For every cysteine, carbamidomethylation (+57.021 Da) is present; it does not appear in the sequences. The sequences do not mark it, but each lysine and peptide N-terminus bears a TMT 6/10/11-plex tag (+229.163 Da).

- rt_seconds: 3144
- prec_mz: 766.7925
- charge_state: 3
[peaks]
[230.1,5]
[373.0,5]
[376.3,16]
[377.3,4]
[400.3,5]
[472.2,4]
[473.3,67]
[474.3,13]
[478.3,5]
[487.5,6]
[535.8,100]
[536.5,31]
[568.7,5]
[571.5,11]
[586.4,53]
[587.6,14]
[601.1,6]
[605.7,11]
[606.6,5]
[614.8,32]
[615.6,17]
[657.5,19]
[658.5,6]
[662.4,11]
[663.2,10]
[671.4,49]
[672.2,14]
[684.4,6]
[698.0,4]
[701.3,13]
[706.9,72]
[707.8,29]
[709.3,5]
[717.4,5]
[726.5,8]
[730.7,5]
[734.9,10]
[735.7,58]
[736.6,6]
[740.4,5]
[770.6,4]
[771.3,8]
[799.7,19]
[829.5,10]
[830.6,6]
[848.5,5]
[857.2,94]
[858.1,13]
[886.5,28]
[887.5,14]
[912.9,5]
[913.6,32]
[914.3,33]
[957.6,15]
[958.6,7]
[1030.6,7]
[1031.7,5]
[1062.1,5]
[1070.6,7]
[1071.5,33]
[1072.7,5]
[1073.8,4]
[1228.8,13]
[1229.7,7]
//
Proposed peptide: TGKPLDASLAGAGDLPK
Probability: 0.99
Modified residues: only the fixed ones
Formula: C94[13C]12H179N22[15N]3O30
Monoisotopic mass: 2297.3563 Da
Precursor error: -0.3 ppm
Bonds covered: 10 of 16
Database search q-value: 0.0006
Protein: WHEP-TRS domain-containing protein (PECAL_3P10400, A0A8J2SPC8)
Residues: 85-101
Observed mass: 2297.356 Da
Peak labels:
y1: 376.3
y1 isotope: 377.3
y2: 473.3
y2 isotope: 474.3
b5 2+: 478.3
y9 2+ or b6 2+: 535.8
b7 2+: 571.5
y3: 586.4
y11 2+ or b8 2+: 614.8
b9-H2O 2+: 662.4
b9 2+: 671.4
y4-NH3: 684.4
b10-H2O 2+: 698.0
y4: 701.3
b10 2+: 706.9
b11-H2O 2+: 726.5
b11 2+: 735.7
y5-H2O: 740.4
b12 2+: 771.3
b13 2+: 799.7
y6: 829.5
y6 isotope: 830.6
b14 2+: 857.2
y7: 886.5
y7 isotope: 887.5
b15 2+: 913.6
y8: 957.6
y8 isotope: 958.6
b8 or y11: 1228.8

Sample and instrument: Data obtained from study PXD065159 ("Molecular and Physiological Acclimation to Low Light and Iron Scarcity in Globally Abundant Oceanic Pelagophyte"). This sample is of Pelagomonas calceolata origin. Conditions of this sample: strain: CCMP1756; material: cells; medium: Aquil synthetic seawater; mixed conditions: iron replete, deplete and resupply at high and low light, day and night, plus pooled reference; fraction: 4. The protein sample was treated with trypsin for digestion. Acquired on LTQ Orbitrap Velos with CID. The fragment scans are low resolution (about ±0.5 m/z).